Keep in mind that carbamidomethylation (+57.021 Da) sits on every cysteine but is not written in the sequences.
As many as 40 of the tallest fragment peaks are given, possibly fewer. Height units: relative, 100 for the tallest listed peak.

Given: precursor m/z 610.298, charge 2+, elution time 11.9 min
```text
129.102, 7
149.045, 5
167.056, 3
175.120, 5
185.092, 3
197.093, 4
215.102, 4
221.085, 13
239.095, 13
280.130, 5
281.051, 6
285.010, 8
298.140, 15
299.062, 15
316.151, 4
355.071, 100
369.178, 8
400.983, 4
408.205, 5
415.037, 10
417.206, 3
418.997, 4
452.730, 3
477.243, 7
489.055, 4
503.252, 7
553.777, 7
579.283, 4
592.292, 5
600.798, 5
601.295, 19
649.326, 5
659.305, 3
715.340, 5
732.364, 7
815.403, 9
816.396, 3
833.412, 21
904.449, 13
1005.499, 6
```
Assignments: none
Putative peptide: no peptide assigned

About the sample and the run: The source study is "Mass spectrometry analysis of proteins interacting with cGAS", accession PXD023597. Species sampled: Homo sapiens. Conditions of this sample: strain: HEK293A; material: cell lysate immunoprecipitate; extract: S-protein agarose pull-down, SDS-PAGE gel slices, trypsin digest. Proteolysis was carried out with trypsin. Mass spectrometer: LTQ Orbitrap Elite. Fragmentation method: HCD.